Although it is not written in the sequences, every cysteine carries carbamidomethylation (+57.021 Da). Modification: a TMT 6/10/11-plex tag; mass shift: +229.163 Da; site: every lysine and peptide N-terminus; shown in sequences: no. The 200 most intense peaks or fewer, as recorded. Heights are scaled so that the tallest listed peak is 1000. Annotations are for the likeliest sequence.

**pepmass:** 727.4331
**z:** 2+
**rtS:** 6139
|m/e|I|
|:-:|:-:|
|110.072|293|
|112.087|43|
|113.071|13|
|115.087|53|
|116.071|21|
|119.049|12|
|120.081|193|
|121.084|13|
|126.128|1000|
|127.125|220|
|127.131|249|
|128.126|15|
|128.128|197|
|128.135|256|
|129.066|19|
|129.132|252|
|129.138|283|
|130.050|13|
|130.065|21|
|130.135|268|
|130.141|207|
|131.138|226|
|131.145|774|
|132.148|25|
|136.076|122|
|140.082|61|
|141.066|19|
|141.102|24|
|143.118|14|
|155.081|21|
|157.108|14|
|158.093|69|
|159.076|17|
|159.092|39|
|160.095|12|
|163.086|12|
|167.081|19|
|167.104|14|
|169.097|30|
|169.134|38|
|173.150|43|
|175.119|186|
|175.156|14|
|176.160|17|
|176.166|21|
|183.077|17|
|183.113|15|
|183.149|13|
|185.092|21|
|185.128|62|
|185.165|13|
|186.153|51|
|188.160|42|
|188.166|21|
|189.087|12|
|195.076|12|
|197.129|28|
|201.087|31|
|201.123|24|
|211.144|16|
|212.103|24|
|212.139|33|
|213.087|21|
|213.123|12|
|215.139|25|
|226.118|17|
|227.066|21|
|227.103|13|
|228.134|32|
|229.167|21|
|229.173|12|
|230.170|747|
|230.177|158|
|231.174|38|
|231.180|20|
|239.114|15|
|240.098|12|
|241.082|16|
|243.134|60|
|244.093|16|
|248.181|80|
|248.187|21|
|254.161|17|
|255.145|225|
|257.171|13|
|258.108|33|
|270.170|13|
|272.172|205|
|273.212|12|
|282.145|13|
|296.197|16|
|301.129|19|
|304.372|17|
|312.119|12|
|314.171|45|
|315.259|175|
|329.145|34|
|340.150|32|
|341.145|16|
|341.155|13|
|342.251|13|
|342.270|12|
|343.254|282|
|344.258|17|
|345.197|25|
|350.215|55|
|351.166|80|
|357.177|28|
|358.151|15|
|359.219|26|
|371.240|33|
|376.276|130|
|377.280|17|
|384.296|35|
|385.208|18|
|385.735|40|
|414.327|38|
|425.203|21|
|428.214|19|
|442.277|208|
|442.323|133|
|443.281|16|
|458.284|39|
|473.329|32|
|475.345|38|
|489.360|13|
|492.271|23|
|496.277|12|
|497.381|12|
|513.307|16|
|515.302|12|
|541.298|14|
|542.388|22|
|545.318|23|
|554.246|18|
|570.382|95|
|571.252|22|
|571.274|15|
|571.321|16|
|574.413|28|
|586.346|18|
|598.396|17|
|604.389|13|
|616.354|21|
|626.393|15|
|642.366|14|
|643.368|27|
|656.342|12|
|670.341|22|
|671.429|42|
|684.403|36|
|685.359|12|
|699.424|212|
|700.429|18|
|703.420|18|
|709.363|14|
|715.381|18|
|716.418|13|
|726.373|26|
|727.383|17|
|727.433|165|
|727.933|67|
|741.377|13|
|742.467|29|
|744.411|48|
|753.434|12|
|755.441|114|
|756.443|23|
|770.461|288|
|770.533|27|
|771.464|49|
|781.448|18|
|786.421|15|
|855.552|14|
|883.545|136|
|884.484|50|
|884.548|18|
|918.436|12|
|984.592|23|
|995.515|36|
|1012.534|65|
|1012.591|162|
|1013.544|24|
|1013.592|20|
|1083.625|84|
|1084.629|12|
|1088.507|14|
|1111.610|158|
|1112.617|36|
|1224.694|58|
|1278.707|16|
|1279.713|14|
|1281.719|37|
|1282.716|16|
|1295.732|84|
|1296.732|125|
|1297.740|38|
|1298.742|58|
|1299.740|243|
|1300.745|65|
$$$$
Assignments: 175.119 y1, 272.172 y2, 371.240 y3, 442.277 y4, 571.321 y5, 684.403 y6, 755.441 y7, 884.484 y8, 1012.534 y9, 1111.610 y10, 343.254 b1, 442.323 b2, 570.382 b3, 699.424 b4, 770.461 b5, 883.545 b6, 1012.591 b7, 1083.625 b8, 157.108 y1-18, 158.093 y1-17, 254.161 y2-18, 255.145 y2-17, 995.515 y9-17, 753.434 b5-17, 315.259 a1, 414.327 a2, 542.388 a3, 671.429 a4, 742.467 a5, 855.552 a6, 984.592 a7, 727.433 prec^2, 169.134 internal VP-28, 183.077 internal EA-18, 185.128 internal AL, 197.129 internal VP, 201.087 internal EA, 215.139 internal LE-28, 228.134 internal VQ, 240.098 internal QE-18, 243.134 internal LE, 258.108 internal QE, 314.171 internal EAL, 329.145 internal QEA, 357.177 internal VQE, 385.208 internal ALEA, 428.214 internal VQEA, 112.087 imm(R-17), 230.170 intact tag, 126.128 reporter ion, 127.125 reporter ion, 127.131 reporter ion, 128.126 reporter ion, 128.128 reporter ion, 128.135 reporter ion, 129.132 reporter ion, 129.138 reporter ion, 130.135 reporter ion, 130.141 reporter ion, 131.138 reporter ion, 131.145 reporter ion, 132.148 reporter ion+i, 231.174 intact tag+i, 344.258 b1+i, 443.281 y4+i, 700.429 b4+i, 727.933 prec^2+i, 756.443 y7+i, 771.464 b5+i, 884.548 b6+i, 1013.544 y9+i, 1013.592 b7+i, 1084.629 b8+i, 1112.617 y10+i
Top hit: LVQEALEAVPR (0.99)
Mods: only the fixed ones | Chemical formula: C62[13C]4H113N16[15N]O19 | Calculated mass: 1452.8503 Da | Mass error: +0.9 ppm | Intensity explained: 69% | Cleavages seen: 10 of 10 | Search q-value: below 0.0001 | Species: Homo sapiens

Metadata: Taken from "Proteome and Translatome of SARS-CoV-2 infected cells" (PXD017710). Origin (species): Homo sapiens. The sample: run type: fraction series; material: cells; fraction: 4. Peptides were generated by digestion with trypsin. Instrument: Q Exactive HF (fragmentation by HCD).